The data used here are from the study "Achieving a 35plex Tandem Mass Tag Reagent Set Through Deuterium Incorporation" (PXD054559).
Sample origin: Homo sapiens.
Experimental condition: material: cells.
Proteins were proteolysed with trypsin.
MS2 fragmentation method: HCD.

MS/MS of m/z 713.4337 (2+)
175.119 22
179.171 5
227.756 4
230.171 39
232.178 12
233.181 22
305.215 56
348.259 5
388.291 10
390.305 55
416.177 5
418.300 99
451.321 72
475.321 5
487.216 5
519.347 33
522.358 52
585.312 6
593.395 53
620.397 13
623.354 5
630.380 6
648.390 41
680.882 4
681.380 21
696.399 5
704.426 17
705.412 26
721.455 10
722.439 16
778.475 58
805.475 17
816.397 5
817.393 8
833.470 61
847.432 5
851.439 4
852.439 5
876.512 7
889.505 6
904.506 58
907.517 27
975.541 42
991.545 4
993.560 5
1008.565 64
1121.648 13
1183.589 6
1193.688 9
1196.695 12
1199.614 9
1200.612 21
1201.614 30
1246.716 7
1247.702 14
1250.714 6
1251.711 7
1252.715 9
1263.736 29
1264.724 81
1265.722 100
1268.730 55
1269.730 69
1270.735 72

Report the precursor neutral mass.
1424.853 Da, the result of (m/z minus 1.00728) times 2.

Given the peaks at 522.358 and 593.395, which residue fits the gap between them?
The residue matching the gap of 71.037 is alanine (A), residue mass 71.037.

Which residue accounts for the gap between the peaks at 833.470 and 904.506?
The step is 71.036; alanine (A) has residue mass 71.037 and matches it.

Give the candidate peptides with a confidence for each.
- [TMTpro]-ITEGQAAK[TMTpro] (99%)

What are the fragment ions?
451.321 = y1 +K[TMTpro]; 522.358 = y2 +A; 593.395 = y3 +A; 721.455 = y4 +Q; 778.475 = y5 +G; 907.517 = y6 +E; 1008.565 = y7 +T; 418.300 = b1 +[TMTpro]-I; 519.347 = b2 +T; 648.390 = b3 +E; 705.412 = b4 +G; 833.470 = b5 +Q; 904.506 = b6 +A; 975.541 = b7 +A; 889.505 = y6-H2O; 991.545 = y7-NH3; 630.380 = b3-H2O; 390.305 = a1; 620.397 = a3; 805.475 = a5; 876.512 = a6; 704.426 = prec-H2O²⁺; 416.177 = internal-TEGQ; 305.215 = whole tag

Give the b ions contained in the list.
b1, b2, b3, b4, b5, b6 and b7.

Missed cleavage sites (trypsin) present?
No, none.